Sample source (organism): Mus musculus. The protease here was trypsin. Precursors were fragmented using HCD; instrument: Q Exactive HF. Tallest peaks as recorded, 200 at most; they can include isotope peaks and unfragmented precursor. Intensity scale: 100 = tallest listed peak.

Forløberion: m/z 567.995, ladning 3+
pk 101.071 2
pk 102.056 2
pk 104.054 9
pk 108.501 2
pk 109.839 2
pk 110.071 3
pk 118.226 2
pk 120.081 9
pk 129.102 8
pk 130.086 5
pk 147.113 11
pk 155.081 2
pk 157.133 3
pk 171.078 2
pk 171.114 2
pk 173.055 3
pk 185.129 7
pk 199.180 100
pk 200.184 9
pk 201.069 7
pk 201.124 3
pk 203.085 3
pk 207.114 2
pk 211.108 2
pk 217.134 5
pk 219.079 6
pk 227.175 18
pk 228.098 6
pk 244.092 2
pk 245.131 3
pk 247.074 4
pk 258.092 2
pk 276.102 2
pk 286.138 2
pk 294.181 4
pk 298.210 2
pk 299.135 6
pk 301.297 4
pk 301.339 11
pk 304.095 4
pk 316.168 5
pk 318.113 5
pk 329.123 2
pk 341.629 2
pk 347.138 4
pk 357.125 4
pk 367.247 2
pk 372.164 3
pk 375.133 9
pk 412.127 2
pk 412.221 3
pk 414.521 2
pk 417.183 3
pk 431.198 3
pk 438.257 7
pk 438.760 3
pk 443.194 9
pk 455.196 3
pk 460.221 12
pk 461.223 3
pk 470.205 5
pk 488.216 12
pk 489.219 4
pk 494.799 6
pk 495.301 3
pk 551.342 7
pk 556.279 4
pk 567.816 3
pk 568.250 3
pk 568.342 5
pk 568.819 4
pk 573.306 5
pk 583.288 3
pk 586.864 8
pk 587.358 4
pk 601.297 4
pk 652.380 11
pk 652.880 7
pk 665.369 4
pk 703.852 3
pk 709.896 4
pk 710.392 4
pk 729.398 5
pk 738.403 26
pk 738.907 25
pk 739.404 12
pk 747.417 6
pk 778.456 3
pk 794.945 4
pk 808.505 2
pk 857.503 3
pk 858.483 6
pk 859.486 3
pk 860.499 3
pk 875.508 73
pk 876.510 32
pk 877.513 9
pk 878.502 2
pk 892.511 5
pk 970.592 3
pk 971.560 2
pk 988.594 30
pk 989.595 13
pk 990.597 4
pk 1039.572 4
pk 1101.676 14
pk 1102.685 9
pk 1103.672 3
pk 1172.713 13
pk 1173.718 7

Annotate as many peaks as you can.
y(1) 147.113 | y(2) 294.181 | y(5) 665.369 | y(6) 778.456 | y(7) 875.508 | y(7) 2+ 438.257 | y(8) 988.594 | y(8) 2+ 494.799 | y(9) 1101.676 | y(9) 2+ 551.342 | y(10) 1172.713 | y(10) 2+ 586.864 | y(11) 2+ 652.380 | y(12) 2+ 709.896 | y(13) 2+ 738.403 | y(14) 2+ 794.945 | b(2) 227.175 | b(6) 601.297 | y(1)-H2O 129.102 | y(1)-NH3 130.086 | y(7)-H2O 857.503 | y(7)-NH3 858.483 | y(8)-NH3 971.560 | y(13)-H2O 2+ 729.398 | b(6)-H2O 583.288 | a(2) 199.180 | a(6) 573.306 | internal-AL-CO 157.133 | internal-IG 171.114 | internal-GN(deam) 173.055 | internal-AL 185.129 | internal-MA 203.085 | internal-N(deam)M-CO 219.079 | internal-N(deam)M 247.074 | internal-IGN(deam) 286.138 | internal-ALL 298.210 | internal-GN(deam)M 304.095 | internal-MAL 316.168 | internal-N(deam)MA 318.113 | internal-PLR 367.247 | internal-GN(deam)MA 375.133 | internal-IGN(deam)M 417.183 | internal-N(deam)MAL 431.198 | Imm-Q 101.071 | Imm-M 104.054 | Imm-F 120.081 | a(2) 13C 200.184 | y(7) 2+ 13C 438.760 | y(8) 2+ 13C 495.301 | y(11) 2+ 13C 652.880 | y(12) 2+ 13C 710.392 | y(13) 2+ 13C 738.907 | y(13) 2+ 13C2 739.404 | y(7)-NH3 13C 859.486 | y(7) 13C 876.510 | y(7) 13C2 877.513 | y(8) 13C 989.595 | y(8) 13C2 990.597 | y(9) 13C 1102.685 | y(10) 13C 1173.718

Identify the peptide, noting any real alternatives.
  LIGN(deam)MALLPLRSQFK (confident)

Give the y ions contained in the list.
y1, y2, y5, y6, y7, y8, y9, y10, y11, y12, y13 and y14.

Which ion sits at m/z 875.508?
You are looking at y(7) at m/z 875.508, which corresponds to the last 7 residues (PLRSQFK), charge 1+.

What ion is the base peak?
At m/z 199.180: a(2), corresponding to the first 2 residues (LI), charge 1+, minus CO.